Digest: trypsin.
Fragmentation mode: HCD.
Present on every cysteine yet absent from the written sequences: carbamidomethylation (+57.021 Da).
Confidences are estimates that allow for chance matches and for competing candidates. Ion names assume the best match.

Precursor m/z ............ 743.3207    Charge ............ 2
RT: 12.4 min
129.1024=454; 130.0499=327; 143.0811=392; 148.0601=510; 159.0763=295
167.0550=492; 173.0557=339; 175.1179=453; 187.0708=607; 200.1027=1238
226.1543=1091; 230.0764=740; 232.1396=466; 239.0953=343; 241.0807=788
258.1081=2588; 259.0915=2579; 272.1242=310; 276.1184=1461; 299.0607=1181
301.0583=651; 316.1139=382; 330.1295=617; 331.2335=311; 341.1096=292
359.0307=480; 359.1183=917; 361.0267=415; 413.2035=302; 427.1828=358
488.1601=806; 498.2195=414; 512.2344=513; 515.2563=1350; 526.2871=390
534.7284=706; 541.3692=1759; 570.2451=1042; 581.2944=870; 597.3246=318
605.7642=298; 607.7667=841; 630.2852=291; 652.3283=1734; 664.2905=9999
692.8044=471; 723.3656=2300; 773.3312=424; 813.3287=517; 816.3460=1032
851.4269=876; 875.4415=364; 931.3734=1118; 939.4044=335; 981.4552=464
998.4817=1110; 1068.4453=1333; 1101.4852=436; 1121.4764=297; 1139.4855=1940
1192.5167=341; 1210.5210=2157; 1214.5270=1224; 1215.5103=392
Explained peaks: 130.05 y1-H2O, 148.06 y1, 173.06 b2, 230.08 b3, 258.11 y2-H2O, 259.09 y2-NH3, 272.12 internal EAA, 276.12 y2, 316.11 internal GEE, 330.13 y3-NH3, 341.11 b4-H2O, 359.12 b4, 427.18 internal PEEA, 488.16 b5, 498.22 internal PEEAA, 534.73 b10++, 570.25 b11++, 581.29 internal PKPEE, 605.76 b12++, 652.33 internal PKPEEA, 773.33 y7, 939.40 b9, 981.46 y9-NH3, 998.48 y9, 1068.45 b10, 1121.48 b11-H2O, 1139.49 b11, 1192.52 b12-H2O, 1210.52 b12
ID: DGGEEPKPEEAAQE - firm, 99%
Elemental formula: C60H92N16O28 | Calculated mass: 1484.6267 Da | Share of listed intensity explained: 43% | Bonds covered: 10 of 13 | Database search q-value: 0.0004 | Neutral mass: 1484.627 Da